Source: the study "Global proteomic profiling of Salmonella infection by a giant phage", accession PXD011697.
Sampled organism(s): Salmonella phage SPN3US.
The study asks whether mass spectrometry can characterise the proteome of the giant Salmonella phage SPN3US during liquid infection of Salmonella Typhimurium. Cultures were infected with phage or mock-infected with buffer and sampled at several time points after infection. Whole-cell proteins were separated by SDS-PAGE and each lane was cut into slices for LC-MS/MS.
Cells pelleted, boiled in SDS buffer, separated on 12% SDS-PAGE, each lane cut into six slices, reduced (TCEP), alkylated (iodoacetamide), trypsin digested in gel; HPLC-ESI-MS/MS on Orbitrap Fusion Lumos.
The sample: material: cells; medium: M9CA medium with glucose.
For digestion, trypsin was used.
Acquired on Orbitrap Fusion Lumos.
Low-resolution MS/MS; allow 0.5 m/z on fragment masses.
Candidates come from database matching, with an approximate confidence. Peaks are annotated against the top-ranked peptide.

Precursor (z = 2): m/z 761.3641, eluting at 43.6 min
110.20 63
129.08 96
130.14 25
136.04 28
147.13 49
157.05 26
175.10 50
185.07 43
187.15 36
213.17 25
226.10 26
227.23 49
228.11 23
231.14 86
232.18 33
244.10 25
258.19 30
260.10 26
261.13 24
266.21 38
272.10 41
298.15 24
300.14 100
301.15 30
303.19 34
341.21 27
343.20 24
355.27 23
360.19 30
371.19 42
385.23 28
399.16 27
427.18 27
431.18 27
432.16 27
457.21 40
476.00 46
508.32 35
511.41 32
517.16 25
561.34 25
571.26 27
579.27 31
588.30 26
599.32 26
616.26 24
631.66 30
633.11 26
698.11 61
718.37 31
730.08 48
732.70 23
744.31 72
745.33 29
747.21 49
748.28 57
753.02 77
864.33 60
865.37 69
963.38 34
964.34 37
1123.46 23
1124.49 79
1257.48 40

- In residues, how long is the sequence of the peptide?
  Its length is 13 residues.

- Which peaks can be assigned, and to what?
  175.10 y1 +R; 303.19 y2 +Q; 561.34 y4 +EE; 864.33 y7 +TTT; 963.38 y8 +V; 1123.46 y9 +C[Carbamidomethyl]; 185.07 b2 +IA; 300.14 b3 +D; 399.16 b4 +V; 272.10 a3; 157.05 a2 or y1-H2O

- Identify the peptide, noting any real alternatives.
  IADVC[Carbamidomethyl]VTTTEEQR (99%)

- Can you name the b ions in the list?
  b2, b3 and b4.

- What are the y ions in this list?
  y1, y2, y4, y7, y8 and y9.

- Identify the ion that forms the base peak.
  m/z 300.14 corresponds to b3, i.e. the first 3 residues (IAD), charge 1+.